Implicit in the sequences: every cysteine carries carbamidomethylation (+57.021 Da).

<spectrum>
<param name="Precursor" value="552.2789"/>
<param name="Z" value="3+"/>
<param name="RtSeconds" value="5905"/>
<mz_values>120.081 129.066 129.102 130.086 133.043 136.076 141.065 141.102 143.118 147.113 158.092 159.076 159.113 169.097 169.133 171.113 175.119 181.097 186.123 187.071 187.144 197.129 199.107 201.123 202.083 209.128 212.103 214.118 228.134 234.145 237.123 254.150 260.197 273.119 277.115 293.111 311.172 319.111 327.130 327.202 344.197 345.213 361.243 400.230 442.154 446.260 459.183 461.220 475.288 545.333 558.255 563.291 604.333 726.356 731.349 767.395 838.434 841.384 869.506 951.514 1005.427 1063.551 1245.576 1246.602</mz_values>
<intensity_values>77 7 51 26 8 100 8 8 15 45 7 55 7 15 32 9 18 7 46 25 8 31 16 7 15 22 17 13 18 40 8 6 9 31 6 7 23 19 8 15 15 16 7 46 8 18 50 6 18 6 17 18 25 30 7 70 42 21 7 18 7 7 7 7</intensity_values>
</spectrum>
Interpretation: NVPVFASVDYYPQR
Confidence in the match: 0.99
Mods: none | Monoisotopic mass: 1653.8151 Da | Precursor mass error: -0.1 ppm | Explained intensity: 31% | Bonds covered: 8 of 13 | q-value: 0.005 | Protein's organism: Helicobacter pylori | Measured neutral mass: 1653.815 Da
Peak annotations:
  175.119 y1
  400.230 y3
  563.291 y4
  726.356 y5
  841.384 y6
  1245.576 y10
  214.118 b2
  311.172 b3
  158.092 y1-NH3
  186.123 a2
  344.197 int(PVF)
  120.081 immonium F
  136.076 immonium Y

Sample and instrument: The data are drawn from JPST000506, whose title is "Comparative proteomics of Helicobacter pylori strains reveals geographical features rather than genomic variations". Experimental condition: organism: Helicobacter pylori. The digesting enzyme was trypsin.